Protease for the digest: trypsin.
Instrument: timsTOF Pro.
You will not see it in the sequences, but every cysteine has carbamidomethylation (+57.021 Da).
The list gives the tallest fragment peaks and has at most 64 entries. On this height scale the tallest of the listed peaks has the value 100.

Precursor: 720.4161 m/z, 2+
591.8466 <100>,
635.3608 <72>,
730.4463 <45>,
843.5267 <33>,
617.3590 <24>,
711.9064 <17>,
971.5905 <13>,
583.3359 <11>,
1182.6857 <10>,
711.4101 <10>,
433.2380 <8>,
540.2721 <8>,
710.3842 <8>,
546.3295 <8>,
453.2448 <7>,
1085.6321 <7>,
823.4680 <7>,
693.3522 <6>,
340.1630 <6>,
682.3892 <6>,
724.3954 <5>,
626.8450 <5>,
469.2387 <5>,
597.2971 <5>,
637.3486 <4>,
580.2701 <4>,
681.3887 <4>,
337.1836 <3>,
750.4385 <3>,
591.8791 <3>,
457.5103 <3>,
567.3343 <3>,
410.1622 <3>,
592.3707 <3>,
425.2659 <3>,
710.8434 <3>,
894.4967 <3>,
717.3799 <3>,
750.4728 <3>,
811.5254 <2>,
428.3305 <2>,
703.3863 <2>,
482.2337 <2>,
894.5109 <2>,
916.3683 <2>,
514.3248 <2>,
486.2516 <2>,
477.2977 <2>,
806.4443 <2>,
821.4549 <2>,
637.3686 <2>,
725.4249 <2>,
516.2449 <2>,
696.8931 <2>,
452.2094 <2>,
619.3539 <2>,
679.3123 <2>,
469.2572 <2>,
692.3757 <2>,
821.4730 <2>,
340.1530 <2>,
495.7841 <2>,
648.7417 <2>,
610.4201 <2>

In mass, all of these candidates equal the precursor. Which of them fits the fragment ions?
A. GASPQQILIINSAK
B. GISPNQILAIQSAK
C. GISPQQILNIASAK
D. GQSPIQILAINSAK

B: GISPNQILAIQSAK. Count of matched b and y ions: 0 for A, 15 for B, 5 for C and 1 for D.

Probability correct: 0.99
Annotated peaks: 337.1836 -> b4-H2O+, 340.1630 -> PNQ internal, 433.2380 -> y4+, 452.2094 -> b5-NH3+, 453.2448 -> PNQI internal, 469.2387 -> b5+, 477.2977 -> y9-H2O++, 546.3295 -> y5+, 580.2701 -> b6-NH3+, 583.3359 -> y11-NH3++, 591.8466 -> y11++, 597.2971 -> b6+, 617.3590 -> y6+, 626.8450 -> y12-NH3++, 635.3608 -> y12++, 637.3686 -> PNQILA internal, 682.3892 -> a7+, 692.3757 -> b7-H2O+, 693.3522 -> b7-NH3+, 710.3842 -> b7+, 711.4101 -> parent-H2O++, 711.9064 -> parent-NH3++, 730.4463 -> y7+, 806.4443 -> b8-NH3+, 823.4680 -> b8+, 843.5267 -> y8+, 894.5109 -> b9+, 971.5905 -> y9+, 1085.6321 -> y10+, 1182.6857 -> y11+